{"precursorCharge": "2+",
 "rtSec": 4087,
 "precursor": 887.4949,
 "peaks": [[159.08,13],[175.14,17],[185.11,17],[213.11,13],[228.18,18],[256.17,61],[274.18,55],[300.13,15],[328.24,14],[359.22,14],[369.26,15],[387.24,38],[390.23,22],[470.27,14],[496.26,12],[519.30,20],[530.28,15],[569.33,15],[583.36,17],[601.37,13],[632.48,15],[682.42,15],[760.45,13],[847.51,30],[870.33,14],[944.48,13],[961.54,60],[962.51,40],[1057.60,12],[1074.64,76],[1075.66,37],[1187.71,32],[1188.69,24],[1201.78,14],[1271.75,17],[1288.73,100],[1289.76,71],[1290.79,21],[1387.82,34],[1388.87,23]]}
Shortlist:
1) SSVLVTLLNSQLENTR, very strong, 99%
Mods: none
Chemical formula: C75H132N22O27
Monoisotopic mass: 1772.9632 Da
Precursor error: +6.8 ppm
Intensity explained: 81%
Cleavages seen: 11 of 15
From protein: Uncharacterized protein (Tb11.01.2310, Q383M5)
Protein positions: 250-265
Taxon: Trypanosoma brucei
Neutral mass: 1772.975 Da
Ion assignments: 175.14 -> b_2 or y_1; 256.17 -> b_3-H2O; 274.18 -> b_3; 359.22 -> a_4; 369.26 -> b_4-H2O; 387.24 -> b_4; 390.23 -> y_3; 519.30 -> y_4; 569.33 -> b_6-H2O; 632.48 -> y_5; 682.42 -> b_7-H2O; 760.45 -> y_6; 847.51 -> y_7; 944.48 -> y_8-NH3; 961.54 -> y_8; 962.51 -> y_8 M+1; 1057.60 -> y_9-NH3; 1074.64 -> y_9; 1075.66 -> y_9 M+1; 1187.71 -> y_10; 1188.69 -> y_10 M+1; 1271.75 -> y_11-NH3; 1288.73 -> y_11; 1289.76 -> y_11 M+1; 1387.82 -> y_12; 1388.87 -> y_12 M+1

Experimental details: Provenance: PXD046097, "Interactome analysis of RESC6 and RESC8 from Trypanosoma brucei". This sample is of Trypanosoma brucei origin. Sample details: strain: procyclic form 29-13; material: mitochondrial extract; extract: streptavidin pulldown of biotinylated proteins; genotype: parental (no TurboID). Proteins were proteolysed with trypsin. Setup: Orbitrap Fusion Lumos, HCD. Fragment m/z values are accurate only to about 0.5.